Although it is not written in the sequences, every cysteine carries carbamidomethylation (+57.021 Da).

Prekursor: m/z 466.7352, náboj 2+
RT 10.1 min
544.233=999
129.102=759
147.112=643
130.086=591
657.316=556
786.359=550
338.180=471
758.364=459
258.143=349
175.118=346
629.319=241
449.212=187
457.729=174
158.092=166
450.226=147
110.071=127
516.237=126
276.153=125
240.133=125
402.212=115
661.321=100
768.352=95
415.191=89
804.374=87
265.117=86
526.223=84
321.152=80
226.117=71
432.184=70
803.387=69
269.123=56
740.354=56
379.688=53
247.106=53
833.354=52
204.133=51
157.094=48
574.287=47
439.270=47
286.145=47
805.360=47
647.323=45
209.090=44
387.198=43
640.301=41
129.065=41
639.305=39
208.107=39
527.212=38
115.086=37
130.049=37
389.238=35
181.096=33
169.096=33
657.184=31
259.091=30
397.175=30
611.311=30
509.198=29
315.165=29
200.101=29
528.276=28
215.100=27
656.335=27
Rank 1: EREEIEK
ID confidence: firm, 99%
Also possible: none in contention
Modifications: none | Backbone bonds with an ion: 6 of 6 | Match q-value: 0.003 | Residues the ladder does not order: none
Annotation: [(544.23, "b4"), (129.10, "y1-H2O"), (147.11, "y1"), (130.09, "y1-NH3"), (657.32, "b5"), (786.36, "b6"), (758.36, "a6"), (258.14, "y2-H2O"), (629.32, "a5"), (457.73, "p-H2O 2+"), (516.24, "a4"), (276.15, "y2"), (402.21, "y6 2+"), (768.35, "b6-H2O"), (415.19, "b3"), (526.22, "b4-H2O"), (269.12, "b2-NH3"), (286.15, "b2"), (647.32, "y5"), (387.20, "a3"), (639.31, "b5-H2O"), (389.24, "y3"), (259.09, "internal EE"), (528.28, "internal REEI")]

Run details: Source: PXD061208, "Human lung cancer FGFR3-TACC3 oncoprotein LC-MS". The origin of the sample is Homo sapiens. Sample details: strain: A549; material: cell lysate immunoprecipitate; genotype: FGFR3 overexpression; extract: anti-FLAG immunoprecipitation. Peptides were produced with trypsin as the protease. Mass spectrometer Orbitrap Exploris 480, fragmentation HCD.